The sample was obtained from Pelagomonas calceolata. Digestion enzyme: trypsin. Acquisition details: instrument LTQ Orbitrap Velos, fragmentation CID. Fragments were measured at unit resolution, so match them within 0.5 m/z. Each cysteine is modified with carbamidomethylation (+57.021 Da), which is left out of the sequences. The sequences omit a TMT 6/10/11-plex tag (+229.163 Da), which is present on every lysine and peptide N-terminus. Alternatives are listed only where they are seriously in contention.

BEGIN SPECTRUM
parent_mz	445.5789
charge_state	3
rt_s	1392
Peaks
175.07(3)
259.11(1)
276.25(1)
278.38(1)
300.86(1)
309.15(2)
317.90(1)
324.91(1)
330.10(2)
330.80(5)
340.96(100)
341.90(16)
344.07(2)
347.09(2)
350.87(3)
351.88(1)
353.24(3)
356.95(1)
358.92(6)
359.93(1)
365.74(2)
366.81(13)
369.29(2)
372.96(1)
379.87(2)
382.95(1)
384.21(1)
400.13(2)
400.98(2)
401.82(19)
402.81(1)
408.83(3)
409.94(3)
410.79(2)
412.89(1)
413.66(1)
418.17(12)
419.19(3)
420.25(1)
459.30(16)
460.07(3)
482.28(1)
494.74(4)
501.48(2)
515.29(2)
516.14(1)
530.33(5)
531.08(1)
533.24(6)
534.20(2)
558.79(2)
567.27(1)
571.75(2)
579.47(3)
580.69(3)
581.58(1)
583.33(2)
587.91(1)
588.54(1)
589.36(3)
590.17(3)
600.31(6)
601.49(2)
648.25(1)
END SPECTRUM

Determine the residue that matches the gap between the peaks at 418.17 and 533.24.
The spacing of 115.07 matches aspartate (D), whose residue mass is 115.03.

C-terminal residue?
Arginine, symbol R.

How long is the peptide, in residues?
The peptide is 10 residues long.

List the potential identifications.
RLTSDDAATR
Conf.: 99%

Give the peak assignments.
y1+ at 175.07; y3+ at 347.09; b5++ at 401.82; y4+ at 418.17; y4+ M+1 at 419.19; b6++ at 459.30; b7++ at 494.74; b8++ at 530.33; y5+ at 533.24; y5+ M+1 at 534.20; b9++ at 580.69; b3+ at 600.31; b3+ M+1 at 601.49